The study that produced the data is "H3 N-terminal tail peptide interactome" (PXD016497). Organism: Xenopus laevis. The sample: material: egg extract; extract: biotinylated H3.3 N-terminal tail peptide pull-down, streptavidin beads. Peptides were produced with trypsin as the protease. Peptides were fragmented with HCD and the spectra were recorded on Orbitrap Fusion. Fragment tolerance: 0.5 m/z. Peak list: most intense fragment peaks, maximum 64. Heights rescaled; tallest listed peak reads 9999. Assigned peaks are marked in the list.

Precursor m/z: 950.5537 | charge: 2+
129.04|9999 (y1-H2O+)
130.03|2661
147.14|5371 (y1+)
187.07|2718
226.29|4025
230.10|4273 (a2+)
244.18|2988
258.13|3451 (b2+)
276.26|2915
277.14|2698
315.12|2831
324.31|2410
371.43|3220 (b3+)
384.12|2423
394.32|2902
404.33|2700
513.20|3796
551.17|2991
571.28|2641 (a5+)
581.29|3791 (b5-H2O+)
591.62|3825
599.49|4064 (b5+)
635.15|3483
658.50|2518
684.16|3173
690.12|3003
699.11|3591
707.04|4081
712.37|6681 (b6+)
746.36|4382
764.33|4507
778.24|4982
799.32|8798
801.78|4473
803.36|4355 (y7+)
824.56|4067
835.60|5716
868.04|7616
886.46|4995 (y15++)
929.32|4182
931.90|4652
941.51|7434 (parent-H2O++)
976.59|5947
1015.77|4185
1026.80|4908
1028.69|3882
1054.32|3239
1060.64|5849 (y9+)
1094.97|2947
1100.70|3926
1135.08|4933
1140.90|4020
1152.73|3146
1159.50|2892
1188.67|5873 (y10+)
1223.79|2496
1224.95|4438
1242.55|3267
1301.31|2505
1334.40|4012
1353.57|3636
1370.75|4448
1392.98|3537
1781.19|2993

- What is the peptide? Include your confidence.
  1. KEIEVLKEQIVTTEIK: 99%

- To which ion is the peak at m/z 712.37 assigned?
  It is b6+ at m/z 712.37: the first 6 residues (KEIEVL), charge 1+.

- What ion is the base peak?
  Ion y1-H2O+ is the peak at m/z 129.04: the last residue (K), charge 1+ after loss of water.